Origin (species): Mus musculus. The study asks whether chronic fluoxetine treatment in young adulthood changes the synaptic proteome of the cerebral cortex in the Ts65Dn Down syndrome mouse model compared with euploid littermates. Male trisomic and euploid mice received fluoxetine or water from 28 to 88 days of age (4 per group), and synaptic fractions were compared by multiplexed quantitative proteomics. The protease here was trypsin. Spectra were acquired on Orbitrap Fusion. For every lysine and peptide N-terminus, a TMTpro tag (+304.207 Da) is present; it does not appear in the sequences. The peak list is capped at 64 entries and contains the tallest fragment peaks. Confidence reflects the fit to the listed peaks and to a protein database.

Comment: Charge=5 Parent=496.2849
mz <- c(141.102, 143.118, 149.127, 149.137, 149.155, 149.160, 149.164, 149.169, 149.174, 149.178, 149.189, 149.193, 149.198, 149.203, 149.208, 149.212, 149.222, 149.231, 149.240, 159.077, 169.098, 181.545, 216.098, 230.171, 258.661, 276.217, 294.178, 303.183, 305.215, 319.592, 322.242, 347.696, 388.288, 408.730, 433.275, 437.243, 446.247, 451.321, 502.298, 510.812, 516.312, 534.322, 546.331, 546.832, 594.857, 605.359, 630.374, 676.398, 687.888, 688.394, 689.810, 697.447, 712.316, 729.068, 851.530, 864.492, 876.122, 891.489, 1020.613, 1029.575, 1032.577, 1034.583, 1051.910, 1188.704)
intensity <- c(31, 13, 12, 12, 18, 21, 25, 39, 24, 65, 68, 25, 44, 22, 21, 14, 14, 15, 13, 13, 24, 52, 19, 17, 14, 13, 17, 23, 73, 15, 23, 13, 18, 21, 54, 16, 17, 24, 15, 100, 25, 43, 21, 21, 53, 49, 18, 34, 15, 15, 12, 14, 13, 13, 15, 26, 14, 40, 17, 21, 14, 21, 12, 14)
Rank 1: QTAASAGLVDAPAPSAASRK
Match probability: 0.99
Modifications: only the fixed ones
Molecular formula: C94[13C]14H183N27[15N]4O34
Monoisotopic mass: 2476.3895 Da
Precursor error: -0.5 ppm
Matched intensity: 40%
Cleavages seen: 11 of 19
Fragment annotation: int SAG = 216.10 | whole tag = 305.22 | b1 = 433.28 | y1 = 451.32 | y7-NH3++ = 502.30 | y7++ = 510.81 | b2-H2O = 516.31 | b2 = 534.32 | y8++ = 546.33 | y8++ 13C = 546.83 | y9++ = 594.86 | b3 = 605.36 | y10++ = 630.37 | b4 = 676.40 | y11++ = 687.89 | y11++ 13C = 688.39 | b7 = 891.49 | y7 = 1020.61 | y9 = 1188.70